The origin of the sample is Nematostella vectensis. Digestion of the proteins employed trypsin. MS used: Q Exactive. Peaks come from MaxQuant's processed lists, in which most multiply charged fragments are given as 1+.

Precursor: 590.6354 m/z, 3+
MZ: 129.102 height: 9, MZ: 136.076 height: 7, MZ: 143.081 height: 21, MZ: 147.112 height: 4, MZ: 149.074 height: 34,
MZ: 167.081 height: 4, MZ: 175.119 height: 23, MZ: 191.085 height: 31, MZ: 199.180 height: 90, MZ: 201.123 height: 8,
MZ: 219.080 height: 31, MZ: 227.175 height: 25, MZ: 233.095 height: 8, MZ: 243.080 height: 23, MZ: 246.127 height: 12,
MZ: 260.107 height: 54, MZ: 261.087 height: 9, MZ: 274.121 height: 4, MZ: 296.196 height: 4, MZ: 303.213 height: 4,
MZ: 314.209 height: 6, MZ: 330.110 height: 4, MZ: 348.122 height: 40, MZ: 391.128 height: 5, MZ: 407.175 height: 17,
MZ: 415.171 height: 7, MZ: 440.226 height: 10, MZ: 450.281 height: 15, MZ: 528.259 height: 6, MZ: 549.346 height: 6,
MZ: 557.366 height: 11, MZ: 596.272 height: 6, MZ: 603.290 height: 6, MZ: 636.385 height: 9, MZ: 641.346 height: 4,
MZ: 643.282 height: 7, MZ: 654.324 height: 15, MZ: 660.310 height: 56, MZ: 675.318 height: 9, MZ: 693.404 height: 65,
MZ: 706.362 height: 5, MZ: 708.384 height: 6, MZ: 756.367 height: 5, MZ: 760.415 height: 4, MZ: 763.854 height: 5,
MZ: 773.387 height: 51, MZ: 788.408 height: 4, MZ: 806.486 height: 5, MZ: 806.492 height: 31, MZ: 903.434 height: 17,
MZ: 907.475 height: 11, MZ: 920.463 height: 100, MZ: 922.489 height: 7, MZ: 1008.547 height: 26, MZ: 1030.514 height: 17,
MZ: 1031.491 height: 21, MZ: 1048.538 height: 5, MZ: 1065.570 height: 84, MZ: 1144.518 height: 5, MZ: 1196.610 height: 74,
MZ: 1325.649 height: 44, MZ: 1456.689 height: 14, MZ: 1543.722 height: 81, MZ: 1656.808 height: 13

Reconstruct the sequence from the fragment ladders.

At charge 3+, a precursor m/z of 590.6354 gives a neutral mass of 1768.884 Da.

The y ladder begins at 19.018 (water plus a proton) and is read from the C-terminus:
y1 175.119: +156.101 = R
y2 303.213: +128.094 = K
y3 450.281: +147.068 = F
y4 549.346: +99.065 = V
y5 636.385: +87.039 = S
y6 693.404: +57.019 = G
y7 806.486: +113.082 = L/I
y9 1008.547: +202.061 = a gap consistent with A + M, or D + S
y10 1065.570: +57.023 = G
y11 1196.610: +131.040 = M
y12 1325.649: +129.039 = E
y13 1456.689: +131.040 = M
y14 1543.722: +87.033 = S
y15 1656.808: +113.086 = L/I
Going from the last y ion to the whole peptide (MH+): 113.08 = L/I

Stepping through the b ions from the N-terminus, beginning from a proton (1.007):
b2 227.175: +226.168 = a mass that would fit L/I + L/I
b3 314.209: +87.034 = S

So far the sequence reads LLSMEMG<gap 202.061>LGSVFKR, with masses in place of the unread parts. Read L as L or I.

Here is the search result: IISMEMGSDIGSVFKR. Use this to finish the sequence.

SD accounts for the 202.061 gap (calc. 202.059).
Its calculated mass is 1768.885 Da, and the precursor gives 1768.884.

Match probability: 99%
Ions assigned:
175.119	y(1)
191.085	SM-CO internal
199.180	a(2)
201.123	IS internal
219.080	SM internal
227.175	b(2)
296.196	b(3)-H2O
303.213	y(2)
314.209	b(3)
330.110	SME-H2O internal
348.122	SME internal
391.128	MGSD internal
450.281	y(3)
549.346	y(4)
636.385	y(5)
654.324	y(12)-H2O++
693.404	y(6)
763.854	y(14)-NH3++
806.486	y(7)
1008.547	y(9)
1048.538	y(10)-NH3
1065.570	y(10)
1196.610	y(11)
1325.649	y(12)
1456.689	y(13)
1543.722	y(14)
1656.808	y(15)